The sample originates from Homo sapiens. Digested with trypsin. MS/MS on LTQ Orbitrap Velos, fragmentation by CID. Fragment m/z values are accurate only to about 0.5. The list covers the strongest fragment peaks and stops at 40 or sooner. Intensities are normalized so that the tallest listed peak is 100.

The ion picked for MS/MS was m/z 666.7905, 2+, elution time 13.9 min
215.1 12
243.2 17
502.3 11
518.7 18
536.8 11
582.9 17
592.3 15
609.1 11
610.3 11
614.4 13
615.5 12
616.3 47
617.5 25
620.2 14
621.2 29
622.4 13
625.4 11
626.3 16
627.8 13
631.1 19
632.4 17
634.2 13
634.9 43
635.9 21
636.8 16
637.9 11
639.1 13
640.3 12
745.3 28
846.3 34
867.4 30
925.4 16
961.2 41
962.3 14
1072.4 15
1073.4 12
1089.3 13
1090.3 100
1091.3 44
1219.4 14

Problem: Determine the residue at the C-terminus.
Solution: K (lysine).

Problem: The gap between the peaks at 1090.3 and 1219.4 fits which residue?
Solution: The spacing comes out at 129.1. That corresponds to glutamate (E), residue mass 129.0.

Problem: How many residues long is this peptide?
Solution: Its length is 11 residues.

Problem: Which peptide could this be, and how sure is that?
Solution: IEEDTENM(+15.99)AEK(+8.01), secure

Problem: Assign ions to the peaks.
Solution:
  502.3 y4
  616.3 y5
  745.3 y6
  846.3 y7
  961.2 y8
  1090.3 y9
  1219.4 y10
  610.3 y10^2+
  243.2 b2
  1072.4 y9-H2O
  536.8 y9-H2O^2+
  215.1 a2
  617.5 y5 iso1
  962.3 y8 iso1
  1073.4 y9-H2O iso1
  1091.3 y9 iso1

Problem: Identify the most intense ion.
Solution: The ion y9 gives the peak at m/z 1090.3; it corresponds to the last 9 residues (EDTENMAEK), charge 1+.

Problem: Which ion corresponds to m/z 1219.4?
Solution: The ion y10 accounts for m/z 1219.4: the last 10 residues (EEDTENMAEK), charge 1+.

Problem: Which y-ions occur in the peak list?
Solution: y4, y5, y6, y7, y8, y9 and y10.

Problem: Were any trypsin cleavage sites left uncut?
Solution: None were missed.